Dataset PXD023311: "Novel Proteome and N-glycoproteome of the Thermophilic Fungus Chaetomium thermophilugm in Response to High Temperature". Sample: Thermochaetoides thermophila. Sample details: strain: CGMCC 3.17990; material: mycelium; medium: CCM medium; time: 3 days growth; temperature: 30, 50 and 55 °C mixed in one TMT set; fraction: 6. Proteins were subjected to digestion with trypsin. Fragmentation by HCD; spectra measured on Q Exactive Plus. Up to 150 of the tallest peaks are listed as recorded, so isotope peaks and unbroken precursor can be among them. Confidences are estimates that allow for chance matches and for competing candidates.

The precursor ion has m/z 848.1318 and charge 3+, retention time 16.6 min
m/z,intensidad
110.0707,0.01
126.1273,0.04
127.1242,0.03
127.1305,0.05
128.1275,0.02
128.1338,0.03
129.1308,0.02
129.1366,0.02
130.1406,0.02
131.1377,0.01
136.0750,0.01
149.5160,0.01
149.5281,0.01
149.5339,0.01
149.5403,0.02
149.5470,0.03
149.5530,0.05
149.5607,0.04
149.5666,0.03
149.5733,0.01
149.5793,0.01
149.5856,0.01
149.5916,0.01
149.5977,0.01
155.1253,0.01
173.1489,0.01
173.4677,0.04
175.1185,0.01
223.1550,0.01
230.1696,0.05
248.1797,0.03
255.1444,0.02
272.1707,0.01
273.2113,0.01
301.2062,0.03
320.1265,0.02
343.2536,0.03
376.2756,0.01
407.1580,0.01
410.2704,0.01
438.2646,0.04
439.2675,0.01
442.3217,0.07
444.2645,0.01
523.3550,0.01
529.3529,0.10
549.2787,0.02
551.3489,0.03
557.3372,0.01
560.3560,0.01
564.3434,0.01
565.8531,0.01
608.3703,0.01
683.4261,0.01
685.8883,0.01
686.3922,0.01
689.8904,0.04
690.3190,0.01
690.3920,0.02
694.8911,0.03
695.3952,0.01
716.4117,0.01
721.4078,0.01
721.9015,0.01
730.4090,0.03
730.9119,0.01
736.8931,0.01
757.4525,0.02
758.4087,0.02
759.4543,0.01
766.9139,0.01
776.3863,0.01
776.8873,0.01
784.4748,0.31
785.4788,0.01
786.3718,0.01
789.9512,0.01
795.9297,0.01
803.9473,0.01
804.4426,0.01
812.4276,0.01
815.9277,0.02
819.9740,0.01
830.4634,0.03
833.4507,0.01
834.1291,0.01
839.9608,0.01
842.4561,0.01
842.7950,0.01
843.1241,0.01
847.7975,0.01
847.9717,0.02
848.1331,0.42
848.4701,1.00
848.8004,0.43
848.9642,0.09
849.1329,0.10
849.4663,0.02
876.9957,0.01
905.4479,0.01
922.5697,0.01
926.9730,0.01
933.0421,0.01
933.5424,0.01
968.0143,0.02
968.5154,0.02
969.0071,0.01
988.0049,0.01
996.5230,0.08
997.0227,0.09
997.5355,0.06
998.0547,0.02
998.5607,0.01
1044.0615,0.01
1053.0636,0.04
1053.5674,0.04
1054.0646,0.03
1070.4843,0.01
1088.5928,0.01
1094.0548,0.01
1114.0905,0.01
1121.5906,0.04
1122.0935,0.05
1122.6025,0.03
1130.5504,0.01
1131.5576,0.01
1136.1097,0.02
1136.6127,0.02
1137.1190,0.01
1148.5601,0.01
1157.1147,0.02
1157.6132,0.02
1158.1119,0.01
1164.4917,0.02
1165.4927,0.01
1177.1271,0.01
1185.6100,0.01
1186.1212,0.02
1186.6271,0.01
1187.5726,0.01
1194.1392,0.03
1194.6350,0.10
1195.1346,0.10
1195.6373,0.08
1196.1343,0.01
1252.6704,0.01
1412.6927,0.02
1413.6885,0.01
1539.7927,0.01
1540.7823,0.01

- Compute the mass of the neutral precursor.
  By the relation M = (m/z − 1.00728) × 3, M is 2541.374 Da.

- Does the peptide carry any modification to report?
  Yes - a TMT 6/10/11-plex tag on the N-terminus.

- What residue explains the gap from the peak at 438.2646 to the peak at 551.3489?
  They sit 113.0843 apart, and that matches leucine or isoleucine (L/I) (residue mass 113.0841).

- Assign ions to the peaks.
  848.4701 [prec+++ M+1], 848.8004 [prec+++ M+2], 848.1331 [prec+++], 849.1329 [prec+++ M+3], 997.0227 [y19++ M+1], 996.5230 [y19++], 127.1305 [tag reporter], 230.1696 [cleaved tag], 1122.0935 [y21++ M+1], 438.2646 [b2], 1053.5674 [y20++ M+1], 1053.0636 [y20++], 1121.5906 [y21++], 126.1273 [tag reporter], 301.2062 [b1], 127.1242 [tag reporter], 551.3489 [b3], 1054.0646 [y20++ M+2], 1122.6025 [y21++ M+2], 128.1338 [tag reporter], 1136.6127 [b20++ M+1], 255.1444 [y2-NH3], 1412.6927 [y13], 128.1275 [tag reporter], 968.5154 [y18++ M+1], 129.1366 [tag reporter], 549.2787 [y4], 129.1308 [tag reporter], 130.1406 [tag reporter], 1136.1097 [b20++], 968.0143 [y18++], 565.8531 [b9++], 608.3703 [b4], 1130.5504 [y10], 272.1707 [y2], 1413.6885 [y13 M+1], 1137.1190 [b20++ M+2], 175.1185 [y1], 273.2113 [a1], 131.1377 [tag reporter], 842.4561 [prec-NH3+++], 136.0750 [Y immonium], 1187.5726 [y11], 1131.5576 [y10 M+1], 410.2704 [a2], 988.0049 [y19-NH3++], 905.4479 [y8], 933.0421 [b17++], 110.0707 [H immonium], 439.2675 [b2 M+1], 843.1241 [prec-NH3+++ M+2], 407.1580 [int(EYN)], 933.5424 [b17++ M+1], 776.3863 [y14-NH3++], 557.3372 [b9-NH3++], 1044.0615 [y20-H2O++], 523.3550 [a3], 842.7950 [prec-NH3+++ M+1], 776.8873 [y14-NH3++ M+1]

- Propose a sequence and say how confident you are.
  [TMT6plex]-AHIGPVGIRPQGPQGGLEYNPR (confident, 99%)

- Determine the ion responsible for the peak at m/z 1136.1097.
  That's b20++ at m/z 1136.1097, in other words the first 20 residues (AHIGPVGIRPQGPQGGLEYN), charge 2+.

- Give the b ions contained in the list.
  b1, b2, b3, b4, b9, b17 and b20.

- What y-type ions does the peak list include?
  y1, y2, y4, y8, y10, y11, y13, y18, y19, y20 and y21.